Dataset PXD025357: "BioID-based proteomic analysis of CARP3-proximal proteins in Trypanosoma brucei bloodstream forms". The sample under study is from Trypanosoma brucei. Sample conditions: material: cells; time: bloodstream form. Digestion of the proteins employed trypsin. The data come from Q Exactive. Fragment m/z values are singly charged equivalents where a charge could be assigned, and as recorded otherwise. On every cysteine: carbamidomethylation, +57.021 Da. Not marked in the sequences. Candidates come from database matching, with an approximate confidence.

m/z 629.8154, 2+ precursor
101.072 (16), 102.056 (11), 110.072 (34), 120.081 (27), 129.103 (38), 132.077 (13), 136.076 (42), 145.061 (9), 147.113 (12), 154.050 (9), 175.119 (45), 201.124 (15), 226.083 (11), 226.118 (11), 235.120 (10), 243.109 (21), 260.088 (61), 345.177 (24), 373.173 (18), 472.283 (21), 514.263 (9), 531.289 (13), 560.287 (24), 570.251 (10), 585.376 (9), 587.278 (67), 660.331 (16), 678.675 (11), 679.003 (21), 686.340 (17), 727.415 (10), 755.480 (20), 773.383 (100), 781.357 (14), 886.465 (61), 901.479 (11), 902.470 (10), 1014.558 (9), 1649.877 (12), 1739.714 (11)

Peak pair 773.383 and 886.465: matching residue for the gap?
Gap of 113.082 observed, consistent with residue mass 113.084 for leucine or isoleucine (L/I).

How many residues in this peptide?
12 residues in total.

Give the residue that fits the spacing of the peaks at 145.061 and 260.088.
The residue mass of aspartate (D) is 115.027, which matches the gap of 115.027.

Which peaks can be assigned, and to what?
y1 (175.12), y5 (587.28), y7 (773.38), y8 (886.47), b2 (145.06), b3 (260.09), b4 (373.17), y5-NH3 (570.25), a4 (345.18), internal LS (201.12), imm E (102.06)

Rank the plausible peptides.
SGDILSVPEGER
Chance of being right: 99%